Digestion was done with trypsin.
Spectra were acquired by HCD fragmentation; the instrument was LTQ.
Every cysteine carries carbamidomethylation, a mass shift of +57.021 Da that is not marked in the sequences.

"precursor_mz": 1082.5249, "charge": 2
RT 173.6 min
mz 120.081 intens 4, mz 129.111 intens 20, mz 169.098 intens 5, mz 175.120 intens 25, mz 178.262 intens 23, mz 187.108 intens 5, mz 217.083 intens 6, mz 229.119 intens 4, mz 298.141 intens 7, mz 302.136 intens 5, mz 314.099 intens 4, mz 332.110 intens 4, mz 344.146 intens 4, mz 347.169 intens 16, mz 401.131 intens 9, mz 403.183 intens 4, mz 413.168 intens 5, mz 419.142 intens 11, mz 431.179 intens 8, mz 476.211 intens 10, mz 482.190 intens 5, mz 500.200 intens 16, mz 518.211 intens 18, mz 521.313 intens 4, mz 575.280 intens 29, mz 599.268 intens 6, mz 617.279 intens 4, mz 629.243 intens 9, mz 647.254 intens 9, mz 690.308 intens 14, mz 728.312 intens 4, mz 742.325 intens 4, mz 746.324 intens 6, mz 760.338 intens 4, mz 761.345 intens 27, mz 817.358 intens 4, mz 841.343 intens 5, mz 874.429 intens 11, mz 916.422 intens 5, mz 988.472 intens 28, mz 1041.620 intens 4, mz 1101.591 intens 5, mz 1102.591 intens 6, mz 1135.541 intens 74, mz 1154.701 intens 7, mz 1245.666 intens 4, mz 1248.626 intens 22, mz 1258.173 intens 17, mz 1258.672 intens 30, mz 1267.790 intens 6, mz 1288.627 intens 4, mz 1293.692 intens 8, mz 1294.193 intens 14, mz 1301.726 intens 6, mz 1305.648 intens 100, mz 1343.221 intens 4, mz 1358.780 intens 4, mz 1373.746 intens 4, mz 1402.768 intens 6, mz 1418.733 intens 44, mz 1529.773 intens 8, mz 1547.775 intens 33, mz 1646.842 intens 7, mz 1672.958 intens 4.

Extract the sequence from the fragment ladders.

Neutral precursor mass: 2163.035 Da, from m/z 1082.5249 at charge 2+.

y ladder as read from the C-terminus, with water plus a proton (19.018) as the base:
y1 175.120: +156.102 = R
y3 347.169: +172.049 = a gap consistent with D + G
y4 476.211: +129.042 = E
y5 575.280: +99.069 = V
y6 690.308: +115.028 = D
y7 761.345: +71.037 = A
y8 874.429: +113.084 = L/I
y9 988.472: +114.043 = N
y10 1135.541: +147.069 = F
y11 1248.626: +113.085 = L/I
y12 1305.648: +57.022 = G
y13 1418.733: +113.085 = L/I
y14 1547.775: +129.042 = E
y15 1646.842: +99.067 = V
Gap between the last y ion and the whole peptide (MH+): 517.20 = an unresolved gap

b ladder (N-terminus first), start = proton (1.007):
b2 187.108: +186.101 = a gap consistent with S + V
b4 403.183: +216.075 = a gap consistent with D + T, or E + S
b5 518.211: +115.028 = D
b6 617.279: +99.068 = V
b7 746.324: +129.045 = E
b9 916.422: +170.098 = a gap consistent with A + V, or G + L/I

These steps get as far as {186.101}{216.075}DVELGLFNLADVE{172.049}R, leaving the gaps open. Any L could be I.

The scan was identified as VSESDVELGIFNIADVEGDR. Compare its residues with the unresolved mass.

Gap 186.101 -> VS (186.100)
Gap 216.075 -> ES (216.075)
Gap 172.049 -> GD (172.048)
Total: 2163.033 Da calculated, 2163.035 Da from the precursor.

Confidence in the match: 99%
Matched peaks:
- 120.081: immonium F
- 169.098: b2-H2O
- 175.120: y1
- 187.108: b2
- 217.083: internal SE
- 229.119: internal VE
- 298.141: b3-H2O
- 302.136: internal SDV
- 314.099: internal ESD-H2O
- 332.110: internal ESD
- 344.146: internal DVE
- 347.169: y3
- 403.183: b4
- 419.142: internal SESD
- 431.179: internal ESDV
- 476.211: y4
- 500.200: b5-H2O
- 518.211: b5
- 575.280: y5
- 599.268: b6-H2O
- 617.279: b6
- 690.308: y6
- 728.312: b7-H2O
- 746.324: b7
- 761.345: y7
- 874.429: y8
- 916.422: b9
- 988.472: y9
- 1135.541: y10
- 1248.626: y11
- 1288.627: y12-NH3
- 1305.648: y12
- 1418.733: y13
- 1529.773: y14-H2O
- 1547.775: y14
- 1646.842: y15